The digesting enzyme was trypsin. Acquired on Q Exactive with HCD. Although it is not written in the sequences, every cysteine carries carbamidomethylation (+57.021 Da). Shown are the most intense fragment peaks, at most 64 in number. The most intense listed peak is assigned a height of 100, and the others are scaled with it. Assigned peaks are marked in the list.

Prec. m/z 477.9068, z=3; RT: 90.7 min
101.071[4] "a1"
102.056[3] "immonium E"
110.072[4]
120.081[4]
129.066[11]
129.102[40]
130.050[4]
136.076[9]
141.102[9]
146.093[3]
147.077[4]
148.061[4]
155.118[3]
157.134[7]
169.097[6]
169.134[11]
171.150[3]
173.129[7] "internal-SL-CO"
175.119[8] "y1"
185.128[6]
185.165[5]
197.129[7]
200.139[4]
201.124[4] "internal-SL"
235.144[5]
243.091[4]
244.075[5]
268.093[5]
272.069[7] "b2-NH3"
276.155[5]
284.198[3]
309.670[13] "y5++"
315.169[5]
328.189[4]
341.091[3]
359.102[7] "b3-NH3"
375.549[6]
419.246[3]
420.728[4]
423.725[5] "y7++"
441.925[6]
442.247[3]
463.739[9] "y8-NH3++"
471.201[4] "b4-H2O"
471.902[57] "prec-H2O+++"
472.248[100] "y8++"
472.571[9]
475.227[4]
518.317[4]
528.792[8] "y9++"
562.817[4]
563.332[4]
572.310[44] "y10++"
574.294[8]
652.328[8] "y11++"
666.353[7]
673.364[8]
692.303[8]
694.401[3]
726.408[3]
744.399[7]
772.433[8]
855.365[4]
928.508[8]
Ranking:
  QCSLPLDRETGR (very strong)
Modifications: only the fixed ones
Calculated monoisotopic mass: 1430.6936 Da
Precursor mass error: +3.5 ppm
Bond coverage: 7 of 11
Observed mass: 1430.699 Da
Order not fixed by the main ion series: L6-D7, R8-G11
Likely also present: AIVVVGNER, charge 2, m/z 478.78; its peaks: 185.128 [b2], 284.198 [b3], 475.227 [y4], 574.294 [y5], 673.364 [y6], 772.433 [y7]